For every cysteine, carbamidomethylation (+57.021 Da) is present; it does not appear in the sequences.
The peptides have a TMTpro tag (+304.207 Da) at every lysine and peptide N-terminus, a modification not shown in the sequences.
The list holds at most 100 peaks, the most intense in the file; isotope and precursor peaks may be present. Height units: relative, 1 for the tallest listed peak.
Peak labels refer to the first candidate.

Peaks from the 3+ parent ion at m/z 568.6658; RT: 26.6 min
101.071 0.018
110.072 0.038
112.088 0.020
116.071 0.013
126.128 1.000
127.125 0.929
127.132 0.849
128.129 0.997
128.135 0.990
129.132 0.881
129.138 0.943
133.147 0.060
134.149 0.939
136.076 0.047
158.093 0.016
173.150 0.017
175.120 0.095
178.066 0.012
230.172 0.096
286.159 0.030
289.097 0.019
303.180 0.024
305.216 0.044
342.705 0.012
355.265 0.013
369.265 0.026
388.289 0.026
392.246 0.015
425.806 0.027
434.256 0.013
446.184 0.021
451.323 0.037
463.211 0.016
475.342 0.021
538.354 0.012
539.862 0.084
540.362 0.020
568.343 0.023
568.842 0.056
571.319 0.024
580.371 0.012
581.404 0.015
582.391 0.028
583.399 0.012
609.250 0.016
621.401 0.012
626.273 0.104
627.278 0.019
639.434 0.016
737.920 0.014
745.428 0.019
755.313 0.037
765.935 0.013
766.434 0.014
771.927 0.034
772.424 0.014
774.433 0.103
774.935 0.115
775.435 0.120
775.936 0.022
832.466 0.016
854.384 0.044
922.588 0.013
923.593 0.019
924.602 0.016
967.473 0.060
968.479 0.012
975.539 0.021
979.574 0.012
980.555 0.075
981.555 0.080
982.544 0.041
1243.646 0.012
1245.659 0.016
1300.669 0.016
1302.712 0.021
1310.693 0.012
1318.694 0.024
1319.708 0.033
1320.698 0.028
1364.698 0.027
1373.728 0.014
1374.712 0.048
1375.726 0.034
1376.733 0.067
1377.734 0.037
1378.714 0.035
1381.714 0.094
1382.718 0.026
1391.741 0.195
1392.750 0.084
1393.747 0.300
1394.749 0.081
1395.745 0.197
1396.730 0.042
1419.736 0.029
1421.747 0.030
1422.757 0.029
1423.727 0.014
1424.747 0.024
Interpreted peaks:
ion	m/z
y(1)	175.120
y(2)	303.180
y(3)	463.211
y(4)	626.273
y(5)	755.313
y(6)	854.384
y(7)	967.473
b(1)(2+)	369.265
b(2)(2+)	425.806
b(3)(2+)	475.342
b(4)(2+)	539.862
b(5)(2+)	621.401
y(1)-NH3	158.093
y(3)-NH3	446.184
y(4)-NH3	609.250
imm. Q	101.071
imm. R-NH3	112.088
imm. Y	136.076
cleaved tag	305.216
tag reporter	126.128
tag reporter	127.125
tag reporter	127.132
tag reporter	128.129
tag reporter	128.135
tag reporter	129.132
tag reporter	129.138
tag reporter	133.147
tag reporter	134.149
b(4)(2+) M+1	540.362
y(4) M+1	627.278
y(7) M+1	968.479
First choice: KLVEYCQR
Confidence in the match: firm, 99%
Mods: only the fixed ones | Molecular formula: C63[13C]14H128N16[15N]4O20S | Error: +4.1 ppm | Share of listed intensity explained: 74% | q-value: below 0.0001 | Residues the ladder does not order: none

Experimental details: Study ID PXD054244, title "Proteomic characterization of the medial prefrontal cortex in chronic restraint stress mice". The sample material stems from Mus musculus. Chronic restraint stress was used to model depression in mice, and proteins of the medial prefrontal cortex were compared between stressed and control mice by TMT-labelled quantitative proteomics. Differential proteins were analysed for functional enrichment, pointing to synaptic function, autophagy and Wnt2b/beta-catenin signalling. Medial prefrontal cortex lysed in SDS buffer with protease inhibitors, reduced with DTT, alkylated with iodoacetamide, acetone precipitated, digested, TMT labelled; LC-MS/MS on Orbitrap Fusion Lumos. Sample conditions: material: medial prefrontal cortex. For digestion, trypsin was used. Instrument: Orbitrap Fusion Lumos.